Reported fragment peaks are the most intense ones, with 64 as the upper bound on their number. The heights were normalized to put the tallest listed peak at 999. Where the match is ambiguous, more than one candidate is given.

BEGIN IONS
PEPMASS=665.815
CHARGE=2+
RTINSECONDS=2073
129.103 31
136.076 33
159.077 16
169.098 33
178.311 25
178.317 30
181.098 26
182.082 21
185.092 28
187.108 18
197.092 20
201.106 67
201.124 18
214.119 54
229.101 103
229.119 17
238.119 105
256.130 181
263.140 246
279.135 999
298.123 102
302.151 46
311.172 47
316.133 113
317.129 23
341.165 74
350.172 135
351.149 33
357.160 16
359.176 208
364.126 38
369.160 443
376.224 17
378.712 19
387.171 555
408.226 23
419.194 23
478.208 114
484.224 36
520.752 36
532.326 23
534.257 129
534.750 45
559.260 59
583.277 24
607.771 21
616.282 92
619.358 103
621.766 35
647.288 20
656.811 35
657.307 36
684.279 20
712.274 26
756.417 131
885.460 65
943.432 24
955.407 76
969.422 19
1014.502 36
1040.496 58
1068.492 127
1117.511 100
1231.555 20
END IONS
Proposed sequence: VNCEEHSRIPF, 0.99
Protein's organism: Homo sapiens
Observed mass: 1329.615 Da
Peak labels:
* 263.140 = y2
* 376.224 = y3
* 532.326 = y4
* 619.358 = y5
* 756.417 = y6
* 378.712 = y6²⁺
* 885.460 = y7
* 1014.502 = y8
* 1117.511 = y9
* 559.260 = y9²⁺
* 1231.555 = y10
* 616.282 = y10²⁺
* 214.119 = b2
* 317.129 = b3
* 712.274 = b6
* 955.407 = b8
* 478.208 = b8²⁺
* 1068.492 = b9
* 534.750 = b9²⁺
* 583.277 = b10²⁺
* 607.771 = y10-NH3²⁺
* 197.092 = b2-NH3
* 684.279 = a6
* 1040.496 = a9
* 656.811 = p-H2O²⁺
* 657.307 = p-NH3²⁺

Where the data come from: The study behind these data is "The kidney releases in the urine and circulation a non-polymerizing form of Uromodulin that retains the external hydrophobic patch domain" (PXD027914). The sample material stems from Homo sapiens. Sample details: method: Orbitrap Fusion Lumos, chymotrypsin digest, EThcD. Proteolysis was carried out with chymotrypsin. Tandem mass spectra were obtained by HCD.